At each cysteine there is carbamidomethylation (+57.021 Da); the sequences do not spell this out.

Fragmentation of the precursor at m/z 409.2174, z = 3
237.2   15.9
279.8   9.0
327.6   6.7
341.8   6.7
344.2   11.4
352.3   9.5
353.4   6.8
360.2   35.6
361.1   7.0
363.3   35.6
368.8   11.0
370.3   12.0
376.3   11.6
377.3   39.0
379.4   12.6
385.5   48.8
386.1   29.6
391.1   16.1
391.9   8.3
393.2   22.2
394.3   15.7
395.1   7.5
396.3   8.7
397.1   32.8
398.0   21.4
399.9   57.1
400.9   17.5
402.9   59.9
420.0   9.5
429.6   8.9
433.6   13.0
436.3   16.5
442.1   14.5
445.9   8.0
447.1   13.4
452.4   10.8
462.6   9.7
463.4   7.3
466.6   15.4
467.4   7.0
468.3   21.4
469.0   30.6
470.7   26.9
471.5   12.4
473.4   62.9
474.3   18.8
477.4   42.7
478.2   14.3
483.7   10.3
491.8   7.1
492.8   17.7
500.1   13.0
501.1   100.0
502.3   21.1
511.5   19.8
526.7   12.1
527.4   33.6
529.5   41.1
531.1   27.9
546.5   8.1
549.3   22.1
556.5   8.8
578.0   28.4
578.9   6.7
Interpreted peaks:
360.2,y3+
473.4,y4+
379.4,y7++
529.5,y9++
578.0,y10++
327.6,b6++
377.3,b7++
462.6,b9++
361.1,y3+ 13C
474.3,y4+ 13C
Putative IDs:
#1 APYHQGVLGQR (confidence 0.98)
Elemental formula: C54H84N18O15
Error: -4.9 ppm
Intensity explained: 20%
Backbone bonds with an ion: 7 of 10
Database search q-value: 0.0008
From protein: Uncharacterized protein (CHLRE_12g498150v5, A0A2K3D3E8)
Position in protein: 964-974
Neutral mass: 1224.630 Da

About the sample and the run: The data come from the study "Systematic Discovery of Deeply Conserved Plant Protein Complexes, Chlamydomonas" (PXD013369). In terms of species, the sample is from Chlamydomonas reinhardtii. Recorded for this sample: run type: fraction series; strain: UTEX 2337 (cell wall-less); material: whole cells; extract: nuclear extract (CelLytic PN kit); method: size exclusion fractionation (BioSep-SEC-s4000), Orbitrap Fusion; fraction: 34. Proteins were digested with trypsin. Fragments were measured at unit resolution, so match them within 0.5 m/z.